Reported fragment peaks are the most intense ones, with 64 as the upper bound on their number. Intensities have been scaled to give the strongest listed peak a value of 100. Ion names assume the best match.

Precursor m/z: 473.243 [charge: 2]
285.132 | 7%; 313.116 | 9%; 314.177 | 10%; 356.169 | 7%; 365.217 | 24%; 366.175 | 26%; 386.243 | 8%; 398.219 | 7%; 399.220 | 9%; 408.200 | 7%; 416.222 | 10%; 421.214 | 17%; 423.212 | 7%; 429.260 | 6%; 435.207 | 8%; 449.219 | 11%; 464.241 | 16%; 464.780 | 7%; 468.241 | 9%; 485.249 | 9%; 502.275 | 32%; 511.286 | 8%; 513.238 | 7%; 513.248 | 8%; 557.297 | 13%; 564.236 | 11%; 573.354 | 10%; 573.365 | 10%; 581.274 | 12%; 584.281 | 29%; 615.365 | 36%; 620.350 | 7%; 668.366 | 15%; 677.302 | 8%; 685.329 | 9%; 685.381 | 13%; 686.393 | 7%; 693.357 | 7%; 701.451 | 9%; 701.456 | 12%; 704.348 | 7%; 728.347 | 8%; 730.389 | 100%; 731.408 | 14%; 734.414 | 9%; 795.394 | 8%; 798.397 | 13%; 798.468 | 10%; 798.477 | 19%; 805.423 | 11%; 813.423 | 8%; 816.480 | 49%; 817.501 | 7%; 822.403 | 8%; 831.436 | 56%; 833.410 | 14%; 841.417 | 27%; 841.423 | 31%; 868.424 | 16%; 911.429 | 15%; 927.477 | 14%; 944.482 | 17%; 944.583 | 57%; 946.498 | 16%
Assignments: b3-H2O 313.116 | int(HFA) 356.169 | y3 365.217 | int(DLH) 366.175 | int(LHF) 398.219 | y7(2+) 416.222 | parent-H2O(2+) 464.241 | y4-NH3 485.249 | y4 502.275 | int(DLHF) 513.248 | b5-NH3 564.236 | b5 581.274 | y5 615.365 | b6 728.347 | y6 730.389 | y7-H2O 813.423 | y7 831.436
ID: NTDLHFAK
Match probability: 0.99
PTMs: none | Formula: C42H64N12O13 | Monoisotopic mass: 944.4716 Da | Cleavages seen: 6 of 7 | Stretches of unproven order: A7-K8

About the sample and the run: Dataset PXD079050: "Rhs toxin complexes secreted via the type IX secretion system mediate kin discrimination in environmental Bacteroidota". The sample material stems from Chryseobacterium nematophagum. Recorded for this sample: material: culture supernatant (secreted proteins); time: overnight culture; extract: TCA precipitation. Protease: trypsin. Spectra from timsTOF HT.